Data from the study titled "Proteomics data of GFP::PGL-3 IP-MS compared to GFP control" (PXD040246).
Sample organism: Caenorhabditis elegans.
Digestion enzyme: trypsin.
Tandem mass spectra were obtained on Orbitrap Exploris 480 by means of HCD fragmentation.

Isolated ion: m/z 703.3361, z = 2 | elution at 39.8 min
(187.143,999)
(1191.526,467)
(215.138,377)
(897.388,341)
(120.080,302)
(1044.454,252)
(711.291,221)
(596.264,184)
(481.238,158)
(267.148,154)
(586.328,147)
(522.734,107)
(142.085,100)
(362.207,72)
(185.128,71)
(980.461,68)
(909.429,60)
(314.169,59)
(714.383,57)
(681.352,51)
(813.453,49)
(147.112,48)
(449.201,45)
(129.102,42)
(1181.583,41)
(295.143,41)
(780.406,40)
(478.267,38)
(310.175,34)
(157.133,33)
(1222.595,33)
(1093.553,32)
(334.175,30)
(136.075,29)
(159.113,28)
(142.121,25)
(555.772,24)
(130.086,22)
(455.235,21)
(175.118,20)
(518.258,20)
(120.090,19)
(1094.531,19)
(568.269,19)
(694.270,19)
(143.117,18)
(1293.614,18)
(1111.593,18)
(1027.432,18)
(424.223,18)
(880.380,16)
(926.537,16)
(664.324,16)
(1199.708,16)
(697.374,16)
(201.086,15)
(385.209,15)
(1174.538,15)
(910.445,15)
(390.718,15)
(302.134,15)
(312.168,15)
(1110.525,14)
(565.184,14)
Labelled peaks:
ion	m/z
imm(F)	120.080
y1-H2O	129.102
y1-NH3	130.086
imm(Y)	136.075
y1	147.112
a2	187.143
b2	215.138
int FF-CO	267.148
int FF	295.143
int K(+58.01)D	302.134
y2	310.175
int FK(+58.01)	334.175
b3	362.207
y3	424.223
y7^2+	449.201
y4	481.238
y8^2+	522.734
y5	596.264
y6-NH3	694.270
y6	711.291
y7	897.388
y8-NH3	1027.432
y8	1044.454
y9	1191.526
Candidate peptides:
#1 TIFFK(+58.01)DDGNYK, 0.75
#2 something else, 0.25
Neutral mass: 1404.658 Da